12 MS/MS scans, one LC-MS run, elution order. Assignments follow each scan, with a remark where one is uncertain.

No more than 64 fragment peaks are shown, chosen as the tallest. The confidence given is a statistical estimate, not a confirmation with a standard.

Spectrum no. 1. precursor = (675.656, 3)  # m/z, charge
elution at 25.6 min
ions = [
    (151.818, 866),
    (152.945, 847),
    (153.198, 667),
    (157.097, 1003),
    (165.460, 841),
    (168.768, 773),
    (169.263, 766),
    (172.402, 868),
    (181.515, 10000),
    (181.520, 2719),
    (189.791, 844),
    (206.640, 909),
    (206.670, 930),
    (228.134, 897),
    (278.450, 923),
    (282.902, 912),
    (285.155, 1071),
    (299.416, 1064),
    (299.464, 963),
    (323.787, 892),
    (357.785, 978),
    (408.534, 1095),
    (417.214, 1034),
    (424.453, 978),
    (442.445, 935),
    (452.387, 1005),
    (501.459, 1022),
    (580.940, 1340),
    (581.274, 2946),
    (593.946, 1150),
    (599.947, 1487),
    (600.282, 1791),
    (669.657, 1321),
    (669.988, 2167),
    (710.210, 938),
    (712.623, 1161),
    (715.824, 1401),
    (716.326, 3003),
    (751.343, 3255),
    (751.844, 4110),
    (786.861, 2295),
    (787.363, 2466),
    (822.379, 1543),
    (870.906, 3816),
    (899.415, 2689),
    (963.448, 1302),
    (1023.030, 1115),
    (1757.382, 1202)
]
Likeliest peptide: VGAGPAAAGNNNEDRLQHSF
Estimated probability: 0.90
Annotation: b2 = 157.097 | b3 = 228.134 | b4 = 285.155 | y17(3+) = 599.947 | y17(3+) isotope = 600.282 | p-H2O(3+) = 669.657 | p-H2O(3+) isotope = 669.988 | y12(2+) = 715.824 | y13(2+) = 751.343 | y13(2+) isotope = 751.844 | y14(2+) = 786.861 | y14(2+) isotope = 787.363 | y15(2+) = 822.379 | y16(2+) = 870.906 | y17(2+) = 899.415 | y19(2+) = 963.448

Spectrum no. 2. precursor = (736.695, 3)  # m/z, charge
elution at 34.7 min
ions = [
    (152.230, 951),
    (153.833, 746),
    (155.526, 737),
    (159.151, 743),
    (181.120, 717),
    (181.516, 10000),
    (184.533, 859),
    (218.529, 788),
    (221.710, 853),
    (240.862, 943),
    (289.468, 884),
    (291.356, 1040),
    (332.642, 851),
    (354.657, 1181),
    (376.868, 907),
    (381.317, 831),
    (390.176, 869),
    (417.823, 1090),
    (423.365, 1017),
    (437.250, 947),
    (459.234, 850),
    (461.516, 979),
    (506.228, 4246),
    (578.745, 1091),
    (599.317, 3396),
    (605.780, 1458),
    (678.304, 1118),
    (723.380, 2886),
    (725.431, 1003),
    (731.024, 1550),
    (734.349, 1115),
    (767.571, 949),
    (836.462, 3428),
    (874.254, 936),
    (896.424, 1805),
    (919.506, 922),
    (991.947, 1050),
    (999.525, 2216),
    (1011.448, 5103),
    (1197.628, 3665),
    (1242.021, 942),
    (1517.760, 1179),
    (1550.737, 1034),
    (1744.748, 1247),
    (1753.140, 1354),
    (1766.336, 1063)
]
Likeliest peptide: ERHDTSAVDPTYLNTAVYR
Estimated probability: 0.90
Annotation: b6-H2O(2+) = 354.657 | b7-H2O(2+) = 390.176 | y3 = 437.250 | b9(2+) = 506.228 | y10(2+) = 599.317 | y6 = 723.380 | p-NH3(3+) = 731.024 | b13-H2O(2+) = 734.349 | y7 = 836.462 | b8 = 896.424 | y8 = 999.525 | b9 = 1011.448 | y10 = 1197.628

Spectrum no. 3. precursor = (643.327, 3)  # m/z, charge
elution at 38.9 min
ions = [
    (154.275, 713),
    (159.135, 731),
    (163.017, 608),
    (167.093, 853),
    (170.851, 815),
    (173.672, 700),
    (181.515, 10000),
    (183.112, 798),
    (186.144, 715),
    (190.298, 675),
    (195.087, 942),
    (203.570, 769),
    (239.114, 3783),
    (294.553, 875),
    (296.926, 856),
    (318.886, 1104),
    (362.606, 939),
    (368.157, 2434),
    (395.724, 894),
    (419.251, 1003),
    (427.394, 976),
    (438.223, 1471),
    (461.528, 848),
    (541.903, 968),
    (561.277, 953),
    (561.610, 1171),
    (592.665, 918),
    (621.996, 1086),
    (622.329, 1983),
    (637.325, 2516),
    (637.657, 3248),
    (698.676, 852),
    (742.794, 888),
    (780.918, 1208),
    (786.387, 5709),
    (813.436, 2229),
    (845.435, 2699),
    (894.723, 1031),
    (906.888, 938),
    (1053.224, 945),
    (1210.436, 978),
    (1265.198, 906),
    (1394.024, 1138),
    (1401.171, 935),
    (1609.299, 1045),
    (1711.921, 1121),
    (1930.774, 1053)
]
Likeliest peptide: THETVGIHTELFQLM(ox)R
Estimated probability: 0.60
Alternatives: something unlisted 0.40
Annotation: b2 = 239.114 | b3 = 368.157 | b8(2+) = 438.223 | p-CH4SO(3+) = 621.996 | p-CH4SO(3+) isotope = 622.329 | p-H2O(3+) = 637.325 | p-NH3(3+) = 637.657 | y13(2+) = 780.918 | y14-CH4SO(2+) = 813.436 | y14(2+) = 845.435

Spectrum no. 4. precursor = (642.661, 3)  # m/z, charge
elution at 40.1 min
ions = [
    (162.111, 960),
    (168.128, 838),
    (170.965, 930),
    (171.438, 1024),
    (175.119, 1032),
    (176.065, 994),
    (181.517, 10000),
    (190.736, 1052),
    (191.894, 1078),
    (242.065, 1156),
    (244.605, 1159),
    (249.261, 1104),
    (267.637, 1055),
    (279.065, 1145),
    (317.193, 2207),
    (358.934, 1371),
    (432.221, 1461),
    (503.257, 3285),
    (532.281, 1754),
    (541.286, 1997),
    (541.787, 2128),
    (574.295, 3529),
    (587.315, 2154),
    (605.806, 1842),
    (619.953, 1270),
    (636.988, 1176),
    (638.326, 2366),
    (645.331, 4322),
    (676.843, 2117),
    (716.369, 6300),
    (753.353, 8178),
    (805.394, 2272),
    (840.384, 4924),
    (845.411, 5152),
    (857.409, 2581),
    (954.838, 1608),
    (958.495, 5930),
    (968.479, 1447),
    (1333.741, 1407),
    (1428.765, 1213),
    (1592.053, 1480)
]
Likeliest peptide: (pyro)-QRQELDSKLEAAAADAAR
Estimated probability: 0.99
Annotation: y1 = 175.119 | y3 = 317.193 | y4 = 432.221 | y5 = 503.257 | b9-H2O(2+) = 532.281 | b9(2+) = 541.286 | b9(2+) isotope = 541.787 | y6 = 574.295 | y12(2+) = 587.315 | b10(2+) = 605.806 | p-NH3(3+) = 636.988 | b5 = 638.326 | y7 = 645.331 | b12(2+) = 676.843 | y8 = 716.369 | b6 = 753.353 | b15(2+) = 805.394 | b7 = 840.384 | y9 = 845.411 | y10 = 958.495 | b8 = 968.479

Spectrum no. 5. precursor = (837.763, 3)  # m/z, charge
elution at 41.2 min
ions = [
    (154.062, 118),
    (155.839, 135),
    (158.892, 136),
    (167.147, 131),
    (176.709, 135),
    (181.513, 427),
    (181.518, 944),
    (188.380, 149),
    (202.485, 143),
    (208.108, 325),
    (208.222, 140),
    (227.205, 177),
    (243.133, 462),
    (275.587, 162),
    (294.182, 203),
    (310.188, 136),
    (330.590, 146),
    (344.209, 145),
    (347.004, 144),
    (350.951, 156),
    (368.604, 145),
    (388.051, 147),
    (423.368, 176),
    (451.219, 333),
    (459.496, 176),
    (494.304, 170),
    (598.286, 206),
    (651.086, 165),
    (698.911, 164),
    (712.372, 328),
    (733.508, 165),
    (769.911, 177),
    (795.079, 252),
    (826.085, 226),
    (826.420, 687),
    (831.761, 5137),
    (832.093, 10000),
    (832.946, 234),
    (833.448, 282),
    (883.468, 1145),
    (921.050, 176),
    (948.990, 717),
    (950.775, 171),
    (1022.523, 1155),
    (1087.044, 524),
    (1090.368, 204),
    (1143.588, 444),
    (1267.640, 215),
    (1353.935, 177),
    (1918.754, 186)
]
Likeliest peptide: QPLEFMTQIRPHTETTNQALR
Estimated probability: 0.90
Annotation: b2-H2O = 208.108 | int LE = 243.133 | b4-NH3 = 451.219 | b5-NH3 = 598.286 | y12(2+) = 712.372 | y20(3+) = 795.079 | p-H2O(3+) = 831.761 | p-NH3(3+) = 832.093 | y14(2+) = 832.946 | y14(2+) isotope = 833.448 | y15(2+) = 883.468 | y16(2+) = 948.990 | y17(2+) = 1022.523 | y18(2+) = 1087.044 | y19(2+) = 1143.588 | y11 = 1267.640

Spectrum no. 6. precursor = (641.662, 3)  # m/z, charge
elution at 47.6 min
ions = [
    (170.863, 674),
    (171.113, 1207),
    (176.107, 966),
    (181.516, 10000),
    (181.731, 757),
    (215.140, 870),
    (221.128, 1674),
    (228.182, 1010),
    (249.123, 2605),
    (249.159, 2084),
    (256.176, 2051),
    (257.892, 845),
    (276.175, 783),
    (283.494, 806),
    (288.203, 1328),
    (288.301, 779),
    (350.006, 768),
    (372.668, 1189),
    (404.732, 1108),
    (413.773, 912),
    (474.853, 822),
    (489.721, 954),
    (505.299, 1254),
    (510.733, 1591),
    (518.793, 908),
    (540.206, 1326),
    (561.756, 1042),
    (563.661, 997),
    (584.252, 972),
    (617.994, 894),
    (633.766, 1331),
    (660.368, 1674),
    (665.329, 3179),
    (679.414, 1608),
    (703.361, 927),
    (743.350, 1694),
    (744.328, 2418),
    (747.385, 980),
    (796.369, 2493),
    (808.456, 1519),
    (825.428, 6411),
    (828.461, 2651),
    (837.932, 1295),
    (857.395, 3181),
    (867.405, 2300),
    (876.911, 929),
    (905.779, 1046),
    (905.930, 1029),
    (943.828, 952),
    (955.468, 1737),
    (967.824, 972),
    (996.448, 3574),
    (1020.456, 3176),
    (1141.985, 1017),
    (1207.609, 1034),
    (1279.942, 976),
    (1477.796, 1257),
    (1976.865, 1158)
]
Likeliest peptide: FTPKPVSAVEAMC(cam)SSLAK
Estimated probability: 0.90
Annotation: a2 = 221.128 | b2 = 249.123 | y9-H2O(2+) = 489.721 | y5 = 505.299 | y6 = 665.329 | y7 = 796.369 | b8 = 828.461 | y16(2+) = 837.932 | y8 = 867.405 | y9 = 996.448

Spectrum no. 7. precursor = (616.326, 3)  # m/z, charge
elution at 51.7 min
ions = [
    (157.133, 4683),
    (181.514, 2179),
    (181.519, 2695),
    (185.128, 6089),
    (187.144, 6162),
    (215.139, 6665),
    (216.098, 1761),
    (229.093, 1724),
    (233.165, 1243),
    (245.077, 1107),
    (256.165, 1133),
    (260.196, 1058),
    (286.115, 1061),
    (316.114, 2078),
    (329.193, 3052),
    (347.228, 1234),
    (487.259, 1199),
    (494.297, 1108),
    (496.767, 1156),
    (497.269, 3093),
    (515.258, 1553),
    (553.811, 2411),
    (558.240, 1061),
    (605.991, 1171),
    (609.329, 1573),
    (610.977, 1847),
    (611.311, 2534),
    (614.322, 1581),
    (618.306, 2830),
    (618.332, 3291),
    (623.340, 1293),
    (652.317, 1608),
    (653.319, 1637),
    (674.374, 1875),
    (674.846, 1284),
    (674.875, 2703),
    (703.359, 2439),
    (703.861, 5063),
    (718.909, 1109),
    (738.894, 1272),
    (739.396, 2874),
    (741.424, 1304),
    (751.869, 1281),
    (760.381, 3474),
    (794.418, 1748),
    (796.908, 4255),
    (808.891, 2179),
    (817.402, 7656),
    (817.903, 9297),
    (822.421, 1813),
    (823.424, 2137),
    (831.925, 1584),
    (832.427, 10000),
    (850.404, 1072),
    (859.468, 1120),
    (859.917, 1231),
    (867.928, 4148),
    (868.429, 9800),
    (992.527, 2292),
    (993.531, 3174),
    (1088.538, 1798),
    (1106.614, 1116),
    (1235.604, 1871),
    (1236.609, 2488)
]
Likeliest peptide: LAADEIEIGLGIHGEPGR
Estimated probability: 0.99
Annotation: a2 = 157.133 | b2 = 185.128 | b3 = 256.165 | y3 = 329.193 | y10(2+) = 496.767 | y5 = 515.258 | y6 = 652.317 | y13(2+) = 674.374 | y13(2+) isotope = 674.875 | y14(2+) = 738.894 | y8 = 822.421 | y16(2+) = 831.925 | y10 = 992.527
Another precursor seems to contribute: ITNNGLFDNHVEFSLK, charge 3, m/z 616.65; its peaks: b2 = 215.139 | y2 = 260.196 | y3 = 347.228 | y4 = 494.297 | y5 = 623.340 | y7 = 859.468 | y9 = 1088.538 | y10 = 1235.604

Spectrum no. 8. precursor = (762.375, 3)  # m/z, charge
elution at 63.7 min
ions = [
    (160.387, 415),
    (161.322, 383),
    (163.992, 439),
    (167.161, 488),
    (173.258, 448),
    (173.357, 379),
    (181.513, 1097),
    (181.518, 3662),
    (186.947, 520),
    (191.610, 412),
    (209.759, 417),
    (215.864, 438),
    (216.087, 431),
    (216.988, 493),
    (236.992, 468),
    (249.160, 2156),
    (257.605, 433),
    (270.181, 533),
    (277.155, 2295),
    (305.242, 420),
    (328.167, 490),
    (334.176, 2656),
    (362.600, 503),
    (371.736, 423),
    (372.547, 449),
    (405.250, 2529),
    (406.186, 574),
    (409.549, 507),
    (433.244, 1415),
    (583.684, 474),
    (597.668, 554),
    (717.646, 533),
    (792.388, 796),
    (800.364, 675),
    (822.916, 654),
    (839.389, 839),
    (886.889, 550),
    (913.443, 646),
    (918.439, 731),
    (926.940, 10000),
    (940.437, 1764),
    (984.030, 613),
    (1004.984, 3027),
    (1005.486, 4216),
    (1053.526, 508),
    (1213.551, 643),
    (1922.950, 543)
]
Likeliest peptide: YLGVPGDKELC(cam)ITSDDIFSR
Estimated probability: 0.90
Annotation: a2 = 249.160 | int LGV = 270.181 | b2 = 277.155 | b3 = 334.176 | a4 = 405.250 | b4 = 433.244 | y13(2+) = 792.388 | y7 = 839.389 | y16(2+) = 926.940 | y8 = 940.437 | y18(2+) = 1004.984 | y18(2+) isotope = 1005.486 | y9 = 1053.526 | y10 = 1213.551

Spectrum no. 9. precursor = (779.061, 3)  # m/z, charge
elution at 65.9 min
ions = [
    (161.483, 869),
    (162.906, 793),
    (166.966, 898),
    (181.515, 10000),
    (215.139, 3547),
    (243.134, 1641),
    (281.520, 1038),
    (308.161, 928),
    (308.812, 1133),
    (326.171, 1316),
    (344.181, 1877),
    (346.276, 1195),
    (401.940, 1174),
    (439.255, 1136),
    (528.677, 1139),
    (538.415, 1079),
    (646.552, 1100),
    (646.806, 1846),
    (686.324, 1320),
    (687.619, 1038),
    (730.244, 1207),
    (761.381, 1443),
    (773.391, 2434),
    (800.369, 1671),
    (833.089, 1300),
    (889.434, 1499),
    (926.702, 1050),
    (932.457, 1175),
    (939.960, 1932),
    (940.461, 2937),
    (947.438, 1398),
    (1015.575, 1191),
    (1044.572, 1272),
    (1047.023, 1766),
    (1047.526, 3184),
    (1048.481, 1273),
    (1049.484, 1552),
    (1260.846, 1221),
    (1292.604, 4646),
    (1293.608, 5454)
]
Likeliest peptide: ELTLTNSGKVPFTFNFNYSR
Estimated probability: 0.90
Annotation: a2 = 215.139 | b2 = 243.134 | b3-H2O = 326.171 | b3 = 344.181 | b4-H2O = 439.255 | y10(2+) = 646.806 | y5 = 686.324 | p-NH3(3+) = 773.391 | y6 = 800.369 | y15(2+) = 889.434 | y16(2+) = 939.960 | y16(2+) isotope = 940.461 | y7 = 947.438 | y18(2+) = 1047.023 | y18(2+) isotope = 1047.526 | y8 = 1048.481 | y8 isotope = 1049.484 | y10 = 1292.604 | y10 isotope = 1293.608

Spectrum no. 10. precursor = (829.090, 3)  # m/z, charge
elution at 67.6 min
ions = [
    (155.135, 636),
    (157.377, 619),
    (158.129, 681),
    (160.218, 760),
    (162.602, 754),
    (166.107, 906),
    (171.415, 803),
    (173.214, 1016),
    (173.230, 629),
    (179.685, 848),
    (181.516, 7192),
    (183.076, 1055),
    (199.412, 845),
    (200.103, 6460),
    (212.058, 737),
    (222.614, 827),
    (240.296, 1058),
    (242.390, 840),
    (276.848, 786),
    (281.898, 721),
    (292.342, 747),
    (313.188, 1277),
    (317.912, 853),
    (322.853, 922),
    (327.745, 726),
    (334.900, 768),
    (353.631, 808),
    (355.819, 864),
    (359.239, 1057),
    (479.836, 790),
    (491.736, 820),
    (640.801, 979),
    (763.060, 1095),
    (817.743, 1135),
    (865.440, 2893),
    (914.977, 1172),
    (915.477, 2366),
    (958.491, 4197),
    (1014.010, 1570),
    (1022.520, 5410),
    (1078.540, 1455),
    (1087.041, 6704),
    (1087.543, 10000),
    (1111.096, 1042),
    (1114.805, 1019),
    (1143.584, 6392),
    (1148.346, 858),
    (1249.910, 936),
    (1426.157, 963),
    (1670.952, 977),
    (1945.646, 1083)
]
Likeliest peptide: AQIEQSVNWWAEQTAIRDALR
Estimated probability: 0.90
Annotation: b2-NH3 = 183.076 | b2 = 200.103 | b3 = 313.188 | y3 = 359.239 | y14(2+) = 865.440 | y15(2+) = 914.977 | y15(2+) isotope = 915.477 | y16(2+) = 958.491 | y17-NH3(2+) = 1014.010 | y17(2+) = 1022.520 | y18(2+) = 1087.041 | y18(2+) isotope = 1087.543 | y19(2+) = 1143.584

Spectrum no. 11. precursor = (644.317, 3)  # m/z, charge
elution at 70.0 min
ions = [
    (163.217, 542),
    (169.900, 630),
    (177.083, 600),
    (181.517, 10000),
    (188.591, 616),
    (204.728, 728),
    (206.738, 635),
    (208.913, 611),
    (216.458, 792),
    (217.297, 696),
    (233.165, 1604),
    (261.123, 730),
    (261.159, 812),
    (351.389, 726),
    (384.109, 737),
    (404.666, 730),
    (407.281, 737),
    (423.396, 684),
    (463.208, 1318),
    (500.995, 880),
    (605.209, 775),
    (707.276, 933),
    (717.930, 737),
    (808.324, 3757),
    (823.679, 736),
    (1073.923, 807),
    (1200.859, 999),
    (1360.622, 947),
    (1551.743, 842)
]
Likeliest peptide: IFVGGLPYYLTEDQC(cam)R
Estimated probability: 0.90
Annotation: a2 = 233.165 | b2 = 261.159 | y6(2+) = 404.666 | y3 = 463.208 | y5 = 707.276 | y6 = 808.324

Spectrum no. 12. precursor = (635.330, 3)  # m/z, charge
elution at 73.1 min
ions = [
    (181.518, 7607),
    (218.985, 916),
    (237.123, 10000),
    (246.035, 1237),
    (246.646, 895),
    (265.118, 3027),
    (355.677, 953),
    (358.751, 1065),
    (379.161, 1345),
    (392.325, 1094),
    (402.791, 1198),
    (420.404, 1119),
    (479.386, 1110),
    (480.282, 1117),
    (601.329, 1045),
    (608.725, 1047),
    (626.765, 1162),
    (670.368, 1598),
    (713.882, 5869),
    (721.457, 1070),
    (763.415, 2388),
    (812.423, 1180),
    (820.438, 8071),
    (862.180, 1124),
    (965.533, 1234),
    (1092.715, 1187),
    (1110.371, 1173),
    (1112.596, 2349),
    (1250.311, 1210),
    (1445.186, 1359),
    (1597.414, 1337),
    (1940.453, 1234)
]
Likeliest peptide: TYNVSNLFEDIKGLYK
Estimated probability: 0.99
Annotation: a2 = 237.123 | b2 = 265.118 | b3 = 379.161 | y4 = 480.282 | y11(2+) = 670.368 | y12(2+) = 713.882 | y6 = 721.457 | y13(2+) = 763.415 | y14(2+) = 820.438 | y8 = 965.533 | y9 = 1112.596

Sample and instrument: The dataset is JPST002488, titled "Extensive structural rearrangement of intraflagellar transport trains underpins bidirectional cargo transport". The specimen is from Chlamydomonas reinhardtii. Conditions of this sample: strain: CC-4422 (dhc1b-3, mt+); genotype: dhc1b-3 temperature-sensitive dynein-2 heavy chain mutant; material: cilia; treatment: 34 °C for 10 hours, in situ DSSO cross-linking; medium: Tris-acetate-phosphate (TAP); extract: DSSO cross-linked peptides, size exclusion chromatography fraction; fraction: SEC C4. Proteins were subjected to digestion with trypsin. The instrument was Orbitrap Eclipse.